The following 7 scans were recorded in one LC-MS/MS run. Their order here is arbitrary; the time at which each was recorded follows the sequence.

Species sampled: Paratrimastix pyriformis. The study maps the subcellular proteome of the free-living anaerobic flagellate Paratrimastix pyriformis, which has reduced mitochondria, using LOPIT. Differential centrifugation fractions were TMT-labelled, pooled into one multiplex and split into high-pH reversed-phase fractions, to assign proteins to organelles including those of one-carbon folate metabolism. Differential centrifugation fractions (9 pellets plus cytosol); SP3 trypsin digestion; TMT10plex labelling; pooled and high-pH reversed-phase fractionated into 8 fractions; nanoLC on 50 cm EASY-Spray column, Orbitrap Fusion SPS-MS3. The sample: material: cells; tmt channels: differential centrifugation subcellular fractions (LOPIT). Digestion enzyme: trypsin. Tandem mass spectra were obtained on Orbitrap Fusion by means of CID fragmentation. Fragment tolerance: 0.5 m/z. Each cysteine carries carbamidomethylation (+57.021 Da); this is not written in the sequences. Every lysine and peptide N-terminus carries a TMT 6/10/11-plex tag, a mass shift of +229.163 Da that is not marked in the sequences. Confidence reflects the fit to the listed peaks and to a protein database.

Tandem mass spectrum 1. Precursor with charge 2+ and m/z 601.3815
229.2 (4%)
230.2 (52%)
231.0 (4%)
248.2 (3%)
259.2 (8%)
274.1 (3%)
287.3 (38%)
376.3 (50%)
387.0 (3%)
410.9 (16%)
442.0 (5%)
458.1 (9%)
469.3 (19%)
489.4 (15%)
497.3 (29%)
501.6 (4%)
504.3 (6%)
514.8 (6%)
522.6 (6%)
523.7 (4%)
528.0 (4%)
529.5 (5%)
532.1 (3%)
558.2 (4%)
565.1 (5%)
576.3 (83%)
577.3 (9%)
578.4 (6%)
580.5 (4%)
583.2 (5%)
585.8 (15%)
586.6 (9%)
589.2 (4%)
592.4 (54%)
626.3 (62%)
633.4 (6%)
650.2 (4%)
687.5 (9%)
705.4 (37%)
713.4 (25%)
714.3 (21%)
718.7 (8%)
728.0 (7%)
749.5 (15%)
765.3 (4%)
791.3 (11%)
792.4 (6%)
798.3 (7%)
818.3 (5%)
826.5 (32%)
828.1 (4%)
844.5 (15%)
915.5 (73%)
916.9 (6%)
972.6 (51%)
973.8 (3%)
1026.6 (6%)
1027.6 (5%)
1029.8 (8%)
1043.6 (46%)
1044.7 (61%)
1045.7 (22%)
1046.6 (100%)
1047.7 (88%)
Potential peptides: {"GPIESLK": "firm"}
Fragment assignments:
- 259.2: a1
- 287.3: b1
- 376.3: y1
- 469.3: a3
- 489.4: y2
- 497.3: b3
- 576.3: y3
- 577.3: y3 13C
- 592.4: prec-H2O++
- 626.3: b4
- 687.5: y4-H2O
- 705.4: y4
- 713.4: b5
- 826.5: b6
- 915.5: y6
RT (min): 81.5

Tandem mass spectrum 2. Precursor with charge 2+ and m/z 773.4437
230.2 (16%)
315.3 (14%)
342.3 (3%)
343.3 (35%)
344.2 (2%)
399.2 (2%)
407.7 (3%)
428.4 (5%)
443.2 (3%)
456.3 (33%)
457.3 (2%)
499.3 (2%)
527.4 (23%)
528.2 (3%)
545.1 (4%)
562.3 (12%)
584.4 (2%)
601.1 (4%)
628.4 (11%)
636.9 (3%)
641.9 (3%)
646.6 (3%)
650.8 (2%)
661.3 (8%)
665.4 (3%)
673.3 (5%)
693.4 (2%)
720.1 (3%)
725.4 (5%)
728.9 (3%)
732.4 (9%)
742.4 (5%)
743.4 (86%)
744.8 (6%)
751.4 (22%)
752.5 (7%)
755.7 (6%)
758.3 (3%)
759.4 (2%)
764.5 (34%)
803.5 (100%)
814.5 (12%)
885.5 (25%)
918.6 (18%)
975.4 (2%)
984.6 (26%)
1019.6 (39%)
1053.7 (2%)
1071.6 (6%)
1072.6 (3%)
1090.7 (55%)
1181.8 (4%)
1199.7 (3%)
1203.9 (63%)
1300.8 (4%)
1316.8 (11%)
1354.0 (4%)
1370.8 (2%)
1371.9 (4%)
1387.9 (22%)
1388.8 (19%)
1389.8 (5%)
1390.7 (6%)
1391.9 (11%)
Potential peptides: {"LLATDAAVSQTAR": "firm"}
Fragment assignments:
- 315.3: a1
- 343.3: b1
- 428.4: a2
- 456.3: b2
- 499.3: a3
- 527.4: b3
- 528.2: b3 13C
- 562.3: y5
- 628.4: b4
- 661.3: y6
- 725.4: b5-H2O
- 732.4: y7
- 743.4: b5
- 764.5: prec-H2O++
- 803.5: y8
- 814.5: b6
- 885.5: b7
- 918.6: y9
- 984.6: b8
- 1019.6: y10
- 1053.7: b9-H2O
- 1071.6: b9
- 1090.7: y11
- 1181.8: b10-H2O
- 1199.7: b10
- 1203.9: y12
- 1300.8: b11
- 1371.9: b12
RT (min): 84.8

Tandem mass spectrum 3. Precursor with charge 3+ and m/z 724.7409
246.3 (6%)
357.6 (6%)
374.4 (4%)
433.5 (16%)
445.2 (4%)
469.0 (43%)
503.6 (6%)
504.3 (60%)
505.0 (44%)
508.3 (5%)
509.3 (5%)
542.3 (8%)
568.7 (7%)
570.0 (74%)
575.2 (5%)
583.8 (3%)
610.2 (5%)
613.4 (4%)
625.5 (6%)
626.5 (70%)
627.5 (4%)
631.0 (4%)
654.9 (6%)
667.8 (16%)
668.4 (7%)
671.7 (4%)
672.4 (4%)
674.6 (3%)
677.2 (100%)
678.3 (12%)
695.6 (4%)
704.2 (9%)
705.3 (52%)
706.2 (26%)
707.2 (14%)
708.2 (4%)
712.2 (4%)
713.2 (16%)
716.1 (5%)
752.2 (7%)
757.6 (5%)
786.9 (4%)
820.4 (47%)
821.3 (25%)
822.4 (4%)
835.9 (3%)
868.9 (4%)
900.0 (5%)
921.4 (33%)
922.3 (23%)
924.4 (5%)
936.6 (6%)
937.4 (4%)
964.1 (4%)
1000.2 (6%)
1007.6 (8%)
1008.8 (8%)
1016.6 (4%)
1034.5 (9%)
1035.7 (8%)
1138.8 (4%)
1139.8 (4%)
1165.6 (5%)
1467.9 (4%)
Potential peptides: {"AGALPLLAAMLTDPYAQAR": "firm"}
Fragment assignments:
- 433.5: b7++
- 445.2: y4
- 469.0: b8++
- 504.3: b9++
- 542.3: b4
- 570.0: b10++
- 626.5: b11++
- 667.8: b12-H2O++
- 677.2: b12++
- 705.3: y6
- 706.2: y6 13C
- 820.4: y7
- 821.3: y7 13C
- 900.0: b16++
- 921.4: y8
- 922.3: y8 13C
- 936.6: b8
- 937.4: b8 13C
- 964.1: b17++
- 1007.6: b9
- 1034.5: y9
- 1138.8: b10
- 1165.6: y10
- 1467.9: b13
RT (min): 171.0

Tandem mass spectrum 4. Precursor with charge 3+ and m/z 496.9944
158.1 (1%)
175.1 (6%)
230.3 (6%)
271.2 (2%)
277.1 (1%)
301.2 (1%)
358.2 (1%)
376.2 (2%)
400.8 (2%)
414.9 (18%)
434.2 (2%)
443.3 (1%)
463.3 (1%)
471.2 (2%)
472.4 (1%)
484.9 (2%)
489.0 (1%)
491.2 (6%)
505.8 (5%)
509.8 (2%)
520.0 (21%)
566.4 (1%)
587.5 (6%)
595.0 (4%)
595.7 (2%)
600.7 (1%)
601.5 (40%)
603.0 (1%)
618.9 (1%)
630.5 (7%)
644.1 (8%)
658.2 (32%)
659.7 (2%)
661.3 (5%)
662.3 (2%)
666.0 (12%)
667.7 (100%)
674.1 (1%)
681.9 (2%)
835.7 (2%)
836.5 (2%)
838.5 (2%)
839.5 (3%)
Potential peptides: {"AGLKPIYLR": "firm"}
Fragment assignments:
- 175.1: y1
- 414.9: b4++
- 491.2: prec-H2O+++
- 509.8: y6++
- 520.0: b6++
- 595.0: y8++
- 601.5: b7++
- 658.2: b8++
- 661.3: y5
- 662.3: y5 13C
RT (min): 83.2

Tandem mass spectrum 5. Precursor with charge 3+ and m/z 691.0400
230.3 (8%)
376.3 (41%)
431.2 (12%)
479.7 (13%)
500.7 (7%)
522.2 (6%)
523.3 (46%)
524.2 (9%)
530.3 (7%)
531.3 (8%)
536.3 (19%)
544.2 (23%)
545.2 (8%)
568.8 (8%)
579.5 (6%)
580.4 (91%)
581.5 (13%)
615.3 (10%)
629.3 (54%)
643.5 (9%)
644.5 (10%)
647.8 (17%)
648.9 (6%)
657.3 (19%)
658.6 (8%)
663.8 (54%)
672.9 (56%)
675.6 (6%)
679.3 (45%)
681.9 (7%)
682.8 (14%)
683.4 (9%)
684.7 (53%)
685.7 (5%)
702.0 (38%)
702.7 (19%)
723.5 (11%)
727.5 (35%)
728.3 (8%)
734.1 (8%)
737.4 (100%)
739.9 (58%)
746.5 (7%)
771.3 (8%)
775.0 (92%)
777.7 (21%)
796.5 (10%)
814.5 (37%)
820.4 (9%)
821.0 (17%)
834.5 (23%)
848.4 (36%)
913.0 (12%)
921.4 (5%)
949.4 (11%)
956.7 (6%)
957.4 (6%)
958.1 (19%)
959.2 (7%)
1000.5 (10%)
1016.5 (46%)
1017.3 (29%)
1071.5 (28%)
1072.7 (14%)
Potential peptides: {"HIYEDALWSFGFK": "firm"}
Fragment assignments:
- 376.3: y1
- 479.7: b6++
- 500.7: y6++
- 523.3: y2
- 524.2: y2 13C
- 536.3: b7++
- 580.4: y3
- 581.5: y3 13C
- 615.3: a3
- 629.3: b8++
- 663.8: b9-H2O++
- 672.9: b9++
- 727.5: y4
- 728.3: y4 13C
- 737.4: b10-H2O++
- 746.5: b10++
- 775.0: b11++
- 796.5: y11++ or y5-H2O
- 814.5: y5
- 848.4: b12++
- 1000.5: y6
- 1071.5: b7
- 1072.7: b7 13C
RT (min): 134.0

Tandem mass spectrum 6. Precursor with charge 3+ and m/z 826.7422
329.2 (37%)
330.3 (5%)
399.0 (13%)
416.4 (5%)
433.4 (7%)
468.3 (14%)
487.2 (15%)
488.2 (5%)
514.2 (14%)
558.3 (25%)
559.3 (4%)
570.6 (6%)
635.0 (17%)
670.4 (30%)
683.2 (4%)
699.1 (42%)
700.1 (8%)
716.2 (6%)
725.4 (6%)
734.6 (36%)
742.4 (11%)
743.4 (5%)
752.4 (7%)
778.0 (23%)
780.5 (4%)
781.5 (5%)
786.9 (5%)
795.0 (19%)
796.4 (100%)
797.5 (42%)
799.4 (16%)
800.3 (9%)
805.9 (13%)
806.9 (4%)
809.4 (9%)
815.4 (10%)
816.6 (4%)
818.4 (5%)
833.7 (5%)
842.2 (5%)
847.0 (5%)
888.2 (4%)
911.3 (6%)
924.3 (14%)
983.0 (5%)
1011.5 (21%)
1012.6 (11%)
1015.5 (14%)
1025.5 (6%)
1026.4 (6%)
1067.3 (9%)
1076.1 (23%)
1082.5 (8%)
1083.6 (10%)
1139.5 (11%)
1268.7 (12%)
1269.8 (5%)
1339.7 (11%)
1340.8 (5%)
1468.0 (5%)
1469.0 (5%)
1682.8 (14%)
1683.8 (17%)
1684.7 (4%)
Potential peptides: {"WAAPSPDAGWAGASQPGQGQPGR": "firm"}
Fragment assignments:
- 329.2: y3
- 399.0: y8++
- 416.4: b1
- 487.2: b2
- 488.2: b2 13C
- 514.2: y5
- 558.3: b3
- 559.3: b3 13C
- 570.6: y12++
- 635.0: b10++
- 670.4: b11++
- 734.6: b13++
- 742.4: b5
- 743.4: b5 13C
- 778.0: b14++
- 796.4: y8
- 797.5: y8 13C
- 842.2: b15++
- 924.3: y9
- 983.0: b18++
- 1011.5: y10
- 1012.6: y10 13C
- 1025.5: b8
- 1139.5: y12
- 1268.7: b10
- 1269.8: b10 13C
- 1339.7: b11
- 1340.8: b11 13C
- 1682.8: b15
- 1683.8: b15 13C
RT (min): 101.5

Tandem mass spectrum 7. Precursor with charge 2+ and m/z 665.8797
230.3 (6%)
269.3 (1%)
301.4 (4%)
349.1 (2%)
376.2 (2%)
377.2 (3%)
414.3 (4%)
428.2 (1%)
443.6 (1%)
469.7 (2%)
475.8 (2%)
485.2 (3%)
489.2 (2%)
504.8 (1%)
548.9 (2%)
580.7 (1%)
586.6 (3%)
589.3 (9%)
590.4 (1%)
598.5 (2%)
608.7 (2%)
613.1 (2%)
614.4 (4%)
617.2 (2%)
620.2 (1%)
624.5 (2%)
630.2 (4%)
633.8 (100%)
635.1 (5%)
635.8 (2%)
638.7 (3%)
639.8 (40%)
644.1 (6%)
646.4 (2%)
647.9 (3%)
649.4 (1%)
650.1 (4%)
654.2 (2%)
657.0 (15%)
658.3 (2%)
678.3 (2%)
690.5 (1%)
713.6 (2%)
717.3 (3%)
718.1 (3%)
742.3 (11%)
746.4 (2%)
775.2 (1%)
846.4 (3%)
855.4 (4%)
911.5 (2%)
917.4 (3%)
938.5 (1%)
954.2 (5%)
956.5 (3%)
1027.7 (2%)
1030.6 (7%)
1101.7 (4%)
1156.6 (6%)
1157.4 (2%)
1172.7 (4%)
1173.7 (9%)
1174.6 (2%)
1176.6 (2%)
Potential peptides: {"ALAEQLTAER": "firm"}
Fragment assignments:
- 414.3: b2
- 485.2: b3
- 589.3: y5
- 590.4: y5 13C
- 614.4: b4
- 657.0: prec-H2O++
- 717.3: y6
- 742.3: b5
- 846.4: y7
- 855.4: b6
- 917.4: y8
- 956.5: b7
- 1030.6: y9
- 1156.6: b9
- 1157.4: b9 13C
RT (min): 78.0